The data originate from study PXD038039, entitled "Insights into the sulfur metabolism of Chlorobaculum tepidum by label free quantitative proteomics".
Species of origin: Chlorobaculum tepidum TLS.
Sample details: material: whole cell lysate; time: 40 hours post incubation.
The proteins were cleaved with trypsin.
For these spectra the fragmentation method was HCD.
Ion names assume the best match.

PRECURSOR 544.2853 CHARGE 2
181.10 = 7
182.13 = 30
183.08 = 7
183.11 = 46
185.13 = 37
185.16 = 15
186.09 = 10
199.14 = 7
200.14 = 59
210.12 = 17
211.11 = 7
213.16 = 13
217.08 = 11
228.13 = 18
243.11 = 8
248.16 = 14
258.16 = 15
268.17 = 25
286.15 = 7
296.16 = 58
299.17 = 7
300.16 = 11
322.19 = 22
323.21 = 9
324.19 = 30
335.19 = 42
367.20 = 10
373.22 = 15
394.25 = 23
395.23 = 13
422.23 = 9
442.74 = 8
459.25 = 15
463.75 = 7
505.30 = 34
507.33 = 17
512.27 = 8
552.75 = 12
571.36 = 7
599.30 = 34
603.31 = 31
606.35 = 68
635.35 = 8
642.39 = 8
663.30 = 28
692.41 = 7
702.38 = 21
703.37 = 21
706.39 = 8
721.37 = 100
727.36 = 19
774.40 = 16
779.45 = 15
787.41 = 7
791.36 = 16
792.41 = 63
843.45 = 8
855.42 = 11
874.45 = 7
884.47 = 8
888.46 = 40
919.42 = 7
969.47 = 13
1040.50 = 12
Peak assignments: 721.37 (y7) | 606.35 (y6) | 792.41 (y8) | 296.16 (b3) | 335.19 (y3) | 505.30 (y5) | 268.17 (a3) | 703.37 (y7-H2O) | 774.40 (y8-H2O) | 248.16 (y2) | 300.16 (LAD internal) | 367.20 (b4) | 183.08 (b2)
Proposed sequence: (pyro)-QALADTGLSTK
Match probability: 0.99
Bonds covered: 7 of 10 | Precursor neutral mass: 1086.556 Da | Stretches of unproven order: Q1-A2, G7-L8, T10-K11
Looks chimeric with: VVWVTEPTR, charge 2, m/z 543.80; its peaks: 199.14 (b2) | 373.22 (y3) | 603.31 (y5) | 702.38 (y6) | 888.46 (y7)